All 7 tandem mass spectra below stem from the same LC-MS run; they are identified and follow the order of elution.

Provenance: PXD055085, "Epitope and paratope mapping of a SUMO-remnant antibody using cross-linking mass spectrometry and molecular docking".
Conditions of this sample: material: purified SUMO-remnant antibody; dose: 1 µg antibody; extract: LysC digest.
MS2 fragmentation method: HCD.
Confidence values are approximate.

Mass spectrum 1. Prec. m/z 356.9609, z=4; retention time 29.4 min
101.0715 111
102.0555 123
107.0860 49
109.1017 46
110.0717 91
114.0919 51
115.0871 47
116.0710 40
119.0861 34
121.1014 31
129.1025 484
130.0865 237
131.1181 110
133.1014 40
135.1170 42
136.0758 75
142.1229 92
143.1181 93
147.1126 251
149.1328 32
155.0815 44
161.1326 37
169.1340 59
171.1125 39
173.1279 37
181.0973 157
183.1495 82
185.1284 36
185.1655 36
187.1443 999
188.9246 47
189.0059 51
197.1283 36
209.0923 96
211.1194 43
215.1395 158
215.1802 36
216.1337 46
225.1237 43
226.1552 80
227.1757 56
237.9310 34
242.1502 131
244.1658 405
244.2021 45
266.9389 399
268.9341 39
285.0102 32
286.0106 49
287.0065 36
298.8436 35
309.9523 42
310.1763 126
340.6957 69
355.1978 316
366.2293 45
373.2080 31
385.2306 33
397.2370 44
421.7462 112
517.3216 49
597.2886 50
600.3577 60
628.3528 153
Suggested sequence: TISKARGQPLEPK
Est. probability: 0.90
Elemental formula: C62H109N19O19
Intensity explained: 53%
Backbone bonds with an ion: 5 of 12
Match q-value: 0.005
Peaks accounted for:
101.0715 111 Imm-Q
102.0555 123 Imm-E
107.0860 49 ?
109.1017 46 ?
110.0717 91 ?
114.0919 51 ?
115.0871 47 ?
116.0710 40 ?
119.0861 34 ?
121.1014 31 ?
129.1025 484 y(1)-H2O
130.0865 237 y(1)-NH3
131.1181 110 ?
133.1014 40 ?
135.1170 42 ?
136.0758 75 ?
142.1229 92 ?
143.1181 93 ?
147.1126 251 y(1)
149.1328 32 ?
155.0815 44 ?
161.1326 37 ?
169.1340 59 ?
171.1125 39 ?
173.1279 37 ?
181.0973 157 ?
183.1495 82 ?
185.1284 36 ?
185.1655 36 ?
187.1443 999 a(2)
188.9246 47 ?
189.0059 51 ?
197.1283 36 b(2)-H2O
209.0923 96 ?
211.1194 43 ?
215.1395 158 b(2)
215.1802 36 ?
216.1337 46 SK internal
225.1237 43 ?
226.1552 80 y(2)-H2O
227.1757 56 ?
237.9310 34 ?
242.1502 131 b(5)-H2O^2
244.1658 405 y(2)
244.2021 45 ?
266.9389 399 ?
268.9341 39 ?
285.0102 32 ?
286.0106 49 ?
287.0065 36 ?
298.8436 35 ?
309.9523 42 ?
310.1763 126 ?
340.6957 69 ?
355.1978 316 y(3)-H2O
366.2293 45 ?
373.2080 31 y(3)
385.2306 33 ?
397.2370 44 ?
421.7462 112 b(8)^2
517.3216 49 ?
597.2886 50 ?
600.3577 60 ?
628.3528 153 ?

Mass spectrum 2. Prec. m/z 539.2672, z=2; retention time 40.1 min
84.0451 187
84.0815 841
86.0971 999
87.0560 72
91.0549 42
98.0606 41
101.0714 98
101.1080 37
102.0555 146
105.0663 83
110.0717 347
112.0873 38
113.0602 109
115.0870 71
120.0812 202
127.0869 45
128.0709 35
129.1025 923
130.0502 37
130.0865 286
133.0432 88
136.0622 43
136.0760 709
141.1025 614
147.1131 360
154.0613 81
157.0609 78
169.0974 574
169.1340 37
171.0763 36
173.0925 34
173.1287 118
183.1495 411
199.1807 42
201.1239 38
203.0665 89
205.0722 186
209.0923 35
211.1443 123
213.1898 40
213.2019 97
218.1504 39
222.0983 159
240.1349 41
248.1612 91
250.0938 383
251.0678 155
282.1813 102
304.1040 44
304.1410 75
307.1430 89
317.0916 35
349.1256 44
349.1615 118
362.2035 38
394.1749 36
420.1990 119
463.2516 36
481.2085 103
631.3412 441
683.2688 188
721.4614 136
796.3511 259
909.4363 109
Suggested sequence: APILSDSSC[Carbamidomethyl]K
Est. probability: 0.90
Elemental formula: C44H76N12O17S
Intensity explained: 50%
Backbone bonds with an ion: 7 of 9
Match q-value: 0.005
Peaks accounted for:
84.0451 187 ?
84.0815 841 Imm-K-NH3
86.0971 999 Imm-L/I
87.0560 72 ?
91.0549 42 ?
98.0606 41 ?
101.0714 98 ?
101.1080 37 Imm-K
102.0555 146 ?
105.0663 83 ?
110.0717 347 ?
112.0873 38 ?
113.0602 109 ?
115.0870 71 ?
120.0812 202 ?
127.0869 45 ?
128.0709 35 ?
129.1025 923 y(1)-H2O
130.0502 37 ?
130.0865 286 y(1)-NH3
133.0432 88 Imm-C(cam)
136.0622 43 ?
136.0760 709 ?
141.1025 614 a(2)
147.1131 360 y(1)
154.0613 81 ?
157.0609 78 ?
169.0974 574 b(2)
169.1340 37 ?
171.0763 36 ?
173.0925 34 ?
173.1287 118 ?
183.1495 411 ?
199.1807 42 ?
201.1239 38 ?
203.0665 89 ?
205.0722 186 ?
209.0923 35 ?
211.1443 123 ?
213.1898 40 ?
213.2019 97 ?
218.1504 39 ?
222.0983 159 ?
240.1349 41 ?
248.1612 91 ?
250.0938 383 ?
251.0678 155 ?
282.1813 102 b(3)
304.1040 44 ?
304.1410 75 ?
307.1430 89 y(2)
317.0916 35 ?
349.1256 44 ?
349.1615 118 ?
362.2035 38 ?
394.1749 36 y(3)
420.1990 119 ?
463.2516 36 ?
481.2085 103 y(4)
631.3412 441 ?
683.2688 188 y(6)
721.4614 136 ?
796.3511 259 y(7)
909.4363 109 y(8)

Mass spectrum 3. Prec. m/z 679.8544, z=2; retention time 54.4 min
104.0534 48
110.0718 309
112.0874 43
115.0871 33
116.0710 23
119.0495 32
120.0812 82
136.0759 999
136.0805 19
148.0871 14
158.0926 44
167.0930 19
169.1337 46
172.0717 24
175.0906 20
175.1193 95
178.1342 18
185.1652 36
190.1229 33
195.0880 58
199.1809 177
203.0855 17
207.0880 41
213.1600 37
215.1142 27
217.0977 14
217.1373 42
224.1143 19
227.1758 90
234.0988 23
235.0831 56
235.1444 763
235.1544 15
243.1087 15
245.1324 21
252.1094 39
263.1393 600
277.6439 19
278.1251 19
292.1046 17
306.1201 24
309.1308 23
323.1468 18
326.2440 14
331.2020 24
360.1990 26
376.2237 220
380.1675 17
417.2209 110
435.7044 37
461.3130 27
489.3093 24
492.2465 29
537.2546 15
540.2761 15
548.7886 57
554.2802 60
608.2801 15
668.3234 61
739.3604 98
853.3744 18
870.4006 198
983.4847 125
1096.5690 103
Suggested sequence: YVLIMANHGGGAR
Est. probability: 0.99
Elemental formula: C59H95N19O16S
Intensity explained: 89%
Backbone bonds with an ion: 9 of 12
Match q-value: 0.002
Peaks accounted for:
104.0534 48 Imm-M
110.0718 309 Imm-H
112.0874 43 Imm-R-NH3
115.0871 33 ?
116.0710 23 ?
119.0495 32 ?
120.0812 82 ?
136.0759 999 Imm-Y
136.0805 19 ?
148.0871 14 ?
158.0926 44 y(1)-NH3
167.0930 19 HG-CO internal
169.1337 46 ?
172.0717 24 GGG internal
175.0906 20 MA-CO internal
175.1193 95 y(1)
178.1342 18 ?
185.1652 36 VL-CO internal
190.1229 33 ?
195.0880 58 HG internal
199.1809 177 LI-CO internal
203.0855 17 MA internal
207.0880 41 ?
213.1600 37 VL internal
215.1142 27 ?
217.0977 14 ?
217.1373 42 IM-CO internal
224.1143 19 NH-CO internal
227.1758 90 LI internal
234.0988 23 ?
235.0831 56 ?
235.1444 763 a(2)
235.1544 15 ?
243.1087 15 GGGA internal
245.1324 21 IM internal
252.1094 39 NH internal
263.1393 600 b(2)
277.6439 19 y(6)^2
278.1251 19 ?
292.1046 17 ?
306.1201 24 ?
309.1308 23 NHG internal
323.1468 18 ANH internal
326.2440 14 VLI internal
331.2020 24 ?
360.1990 26 y(4)
376.2237 220 b(3)
380.1675 17 ANHG internal
417.2209 110 y(5)
435.7044 37 y(9)^2
461.3130 27 a(4)
489.3093 24 b(4)
492.2465 29 y(10)^2
537.2546 15 y(6)-NH3
540.2761 15 y(11)-NH3^2
548.7886 57 y(11)^2
554.2802 60 y(6)
608.2801 15 ?
668.3234 61 y(7)
739.3604 98 y(8)
853.3744 18 y(9)-NH3
870.4006 198 y(9)
983.4847 125 y(10)
1096.5690 103 y(11)

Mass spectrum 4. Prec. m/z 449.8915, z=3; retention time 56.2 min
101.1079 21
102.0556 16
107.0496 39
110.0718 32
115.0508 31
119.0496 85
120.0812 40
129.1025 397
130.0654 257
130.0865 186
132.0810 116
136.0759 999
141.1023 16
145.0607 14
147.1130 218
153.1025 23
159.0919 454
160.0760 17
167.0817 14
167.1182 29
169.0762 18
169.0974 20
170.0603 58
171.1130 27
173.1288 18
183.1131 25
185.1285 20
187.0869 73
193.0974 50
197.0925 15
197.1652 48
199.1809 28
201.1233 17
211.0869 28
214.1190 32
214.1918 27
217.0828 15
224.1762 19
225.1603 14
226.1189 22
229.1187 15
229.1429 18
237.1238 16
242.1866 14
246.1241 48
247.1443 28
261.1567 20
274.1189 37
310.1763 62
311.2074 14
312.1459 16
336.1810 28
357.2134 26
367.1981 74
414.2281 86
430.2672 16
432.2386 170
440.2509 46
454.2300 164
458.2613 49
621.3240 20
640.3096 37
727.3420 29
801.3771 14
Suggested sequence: KLDTYSWSGYK
Est. probability: 0.99
Elemental formula: C63H90N14O19
Intensity explained: 66%
Backbone bonds with an ion: 9 of 10
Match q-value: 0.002
Peaks accounted for:
101.1079 21 a(1)
102.0556 16 ?
107.0496 39 ?
110.0718 32 ?
115.0508 31 ?
119.0496 85 ?
120.0812 40 ?
129.1025 397 y(1)-H2O
130.0654 257 ?
130.0865 186 y(1)-NH3
132.0810 116 ?
136.0759 999 Imm-Y
141.1023 16 ?
145.0607 14 SG internal
147.1130 218 y(1)
153.1025 23 ?
159.0919 454 Imm-W
160.0760 17 ?
167.0817 14 ?
167.1182 29 ?
169.0762 18 ?
169.0974 20 ?
170.0603 58 ?
171.1130 27 ?
173.1288 18 ?
183.1131 25 ?
185.1285 20 ?
187.0869 73 ?
193.0974 50 ?
197.0925 15 ?
197.1652 48 ?
199.1809 28 ?
201.1233 17 LD-CO internal
211.0869 28 ?
214.1190 32 ?
214.1918 27 a(2)
217.0828 15 DT internal
224.1762 19 b(2)-H2O
225.1603 14 b(2)-NH3
226.1189 22 ?
229.1187 15 LD internal
229.1429 18 ?
237.1238 16 ?
242.1866 14 b(2)
246.1241 48 SW-CO internal
247.1443 28 ?
261.1567 20 ?
274.1189 37 SW internal
310.1763 62 y(2)
311.2074 14 ?
312.1459 16 y(5)-NH3^2
336.1810 28 ?
357.2134 26 b(3)
367.1981 74 y(3)
414.2281 86 ?
430.2672 16 a(4)
432.2386 170 ?
440.2509 46 b(4)-H2O
454.2300 164 y(4)
458.2613 49 b(4)
621.3240 20 b(5)
640.3096 37 y(5)
727.3420 29 y(6)
801.3771 14 ?

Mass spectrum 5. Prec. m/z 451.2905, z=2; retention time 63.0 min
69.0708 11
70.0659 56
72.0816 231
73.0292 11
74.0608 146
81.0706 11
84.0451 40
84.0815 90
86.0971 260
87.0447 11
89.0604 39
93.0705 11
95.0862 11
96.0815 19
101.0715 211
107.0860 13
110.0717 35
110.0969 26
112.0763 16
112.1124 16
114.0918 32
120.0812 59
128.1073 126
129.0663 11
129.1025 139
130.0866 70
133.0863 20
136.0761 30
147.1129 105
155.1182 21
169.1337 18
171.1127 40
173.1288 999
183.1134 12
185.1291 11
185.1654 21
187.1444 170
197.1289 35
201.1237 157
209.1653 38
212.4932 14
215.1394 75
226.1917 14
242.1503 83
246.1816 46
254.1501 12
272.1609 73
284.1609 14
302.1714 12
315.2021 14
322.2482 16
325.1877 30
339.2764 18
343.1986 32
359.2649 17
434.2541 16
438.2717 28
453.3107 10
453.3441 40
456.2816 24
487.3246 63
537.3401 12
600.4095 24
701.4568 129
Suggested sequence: LSTLQLVK
Est. probability: 0.99
Elemental formula: C41H76N10O12
Intensity explained: 77%
Backbone bonds with an ion: 6 of 7
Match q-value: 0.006
Peaks accounted for:
69.0708 11 ?
70.0659 56 ?
72.0816 231 Imm-V
73.0292 11 ?
74.0608 146 Imm-T
81.0706 11 ?
84.0451 40 Imm-Q-NH3
84.0815 90 Imm-K-NH3
86.0971 260 Imm-L/I
87.0447 11 ?
89.0604 39 ?
93.0705 11 ?
95.0862 11 ?
96.0815 19 ?
101.0715 211 Imm-Q
107.0860 13 ?
110.0717 35 ?
110.0969 26 ?
112.0763 16 ?
112.1124 16 ?
114.0918 32 ?
120.0812 59 ?
128.1073 126 ?
129.0663 11 ?
129.1025 139 y(1)-H2O
130.0866 70 y(1)-NH3
133.0863 20 ?
136.0761 30 ?
147.1129 105 y(1)
155.1182 21 ?
169.1337 18 ?
171.1127 40 ?
173.1288 999 a(2)
183.1134 12 b(2)-H2O
185.1291 11 ?
185.1654 21 ?
187.1444 170 TL-CO internal
197.1289 35 TL-H2O internal
201.1237 157 b(2)
209.1653 38 ?
212.4932 14 ?
215.1394 75 TL internal
226.1917 14 ?
242.1503 83 LQ internal
246.1816 46 y(2)
254.1501 12 ?
272.1609 73 ?
284.1609 14 b(3)-H2O
302.1714 12 b(3)
315.2021 14 ?
322.2482 16 ?
325.1877 30 TLQ-H2O internal
339.2764 18 ?
343.1986 32 TLQ internal
359.2649 17 y(3)
434.2541 16 ?
438.2717 28 ?
453.3107 10 ?
453.3441 40 ?
456.2816 24 TLQL internal
487.3246 63 y(4)
537.3401 12 ?
600.4095 24 y(5)
701.4568 129 y(6)

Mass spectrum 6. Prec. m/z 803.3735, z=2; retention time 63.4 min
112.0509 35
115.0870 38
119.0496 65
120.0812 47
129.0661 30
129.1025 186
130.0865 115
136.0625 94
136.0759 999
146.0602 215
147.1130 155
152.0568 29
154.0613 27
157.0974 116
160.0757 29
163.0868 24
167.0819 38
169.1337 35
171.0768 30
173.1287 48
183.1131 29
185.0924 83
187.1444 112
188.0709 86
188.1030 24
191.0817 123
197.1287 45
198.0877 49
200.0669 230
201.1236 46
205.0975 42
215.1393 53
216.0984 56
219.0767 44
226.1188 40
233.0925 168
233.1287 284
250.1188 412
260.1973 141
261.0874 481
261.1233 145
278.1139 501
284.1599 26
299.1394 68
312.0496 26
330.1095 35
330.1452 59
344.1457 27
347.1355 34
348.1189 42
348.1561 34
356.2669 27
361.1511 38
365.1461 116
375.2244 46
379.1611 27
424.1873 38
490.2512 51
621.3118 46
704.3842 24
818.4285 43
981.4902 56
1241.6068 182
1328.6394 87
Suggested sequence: NYSPYYNTIDDLK
Est. probability: 0.98
Elemental formula: C73H104N16O25
Intensity explained: 74%
Backbone bonds with an ion: 9 of 12
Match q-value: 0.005
Peaks accounted for:
112.0509 35 ?
115.0870 38 ?
119.0496 65 ?
120.0812 47 ?
129.0661 30 ?
129.1025 186 y(1)-H2O
130.0865 115 y(1)-NH3
136.0625 94 ?
136.0759 999 Imm-Y
146.0602 215 ?
147.1130 155 y(1)
152.0568 29 ?
154.0613 27 ?
157.0974 116 SP-CO internal
160.0757 29 ?
163.0868 24 ?
167.0819 38 SP-H2O internal
169.1337 35 ?
171.0768 30 ?
173.1287 48 ?
183.1131 29 ?
185.0924 83 SP internal
187.1444 112 TI-CO internal
188.0709 86 ?
188.1030 24 NT-CO internal
191.0817 123 ?
197.1287 45 TI-H2O internal
198.0877 49 NT-H2O internal
200.0669 230 ?
201.1236 46 ?
205.0975 42 ?
215.1393 53 TI internal
216.0984 56 NT internal
219.0767 44 ?
226.1188 40 ?
233.0925 168 ?
233.1287 284 PY-CO internal
250.1188 412 a(2)
260.1973 141 y(2)
261.0874 481 b(2)-NH3
261.1233 145 PY internal
278.1139 501 b(2)
284.1599 26 ?
299.1394 68 ?
312.0496 26 ?
330.1095 35 ?
330.1452 59 YSP-H2O internal
344.1457 27 IDD internal
347.1355 34 b(3)-H2O
348.1189 42 b(3)-NH3
348.1561 34 YSP internal
356.2669 27 ?
361.1511 38 YNT-H2O internal
365.1461 116 b(3)
375.2244 46 y(3)
379.1611 27 YNT internal
424.1873 38 PYY internal
490.2512 51 y(4)
621.3118 46 y(10)^2
704.3842 24 y(6)
818.4285 43 y(7)
981.4902 56 y(8)
1241.6068 182 y(10)
1328.6394 87 y(11)

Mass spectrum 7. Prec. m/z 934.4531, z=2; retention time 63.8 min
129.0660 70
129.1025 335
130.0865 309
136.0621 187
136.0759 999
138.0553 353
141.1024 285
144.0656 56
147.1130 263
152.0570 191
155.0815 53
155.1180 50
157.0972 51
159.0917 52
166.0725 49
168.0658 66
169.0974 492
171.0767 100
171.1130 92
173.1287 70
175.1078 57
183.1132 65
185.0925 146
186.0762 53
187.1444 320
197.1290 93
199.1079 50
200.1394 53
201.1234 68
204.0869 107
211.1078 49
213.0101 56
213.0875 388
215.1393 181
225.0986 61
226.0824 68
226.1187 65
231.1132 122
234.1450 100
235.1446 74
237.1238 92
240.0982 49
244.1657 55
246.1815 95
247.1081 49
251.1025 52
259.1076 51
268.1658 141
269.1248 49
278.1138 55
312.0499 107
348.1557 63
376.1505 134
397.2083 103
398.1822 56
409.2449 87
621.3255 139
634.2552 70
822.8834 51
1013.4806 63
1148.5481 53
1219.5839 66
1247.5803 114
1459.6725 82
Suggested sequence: [Gln->pyro-Glu]-QFRENLNQYAPDYVK
Est. probability: 0.90
Elemental formula: C85H122N22O26
Intensity explained: 36%
Backbone bonds with an ion: 6 of 14
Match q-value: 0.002
Peaks accounted for:
129.0660 70 ?
129.1025 335 y(1)-H2O
130.0865 309 y(1)-NH3
136.0621 187 ?
136.0759 999 Imm-Y
138.0553 353 ?
141.1024 285 ?
144.0656 56 ?
147.1130 263 y(1)
152.0570 191 ?
155.0815 53 ?
155.1180 50 ?
157.0972 51 ?
159.0917 52 ?
166.0725 49 ?
168.0658 66 ?
169.0974 492 ?
171.0767 100 ?
171.1130 92 ?
173.1287 70 ?
175.1078 57 ?
183.1132 65 ?
185.0925 146 ?
186.0762 53 ?
187.1444 320 ?
197.1290 93 ?
199.1079 50 ?
200.1394 53 ?
201.1234 68 ?
204.0869 107 ?
211.1078 49 ?
213.0101 56 ?
213.0875 388 ?
215.1393 181 ?
225.0986 61 ?
226.0824 68 ?
226.1187 65 ?
231.1132 122 a(2)
234.1450 100 ?
235.1446 74 ?
237.1238 92 ?
240.0982 49 ?
244.1657 55 ?
246.1815 95 y(2)
247.1081 49 ?
251.1025 52 ?
259.1076 51 b(2)
268.1658 141 ?
269.1248 49 ?
278.1138 55 ?
312.0499 107 ?
348.1557 63 ?
376.1505 134 PDY internal
397.2083 103 ?
398.1822 56 b(3)-NH3
409.2449 87 y(3)
621.3255 139 y(5)
634.2552 70 ?
822.8834 51 ?
1013.4806 63 b(8)
1148.5481 53 ?
1219.5839 66 a(10)
1247.5803 114 b(10)
1459.6725 82 b(12)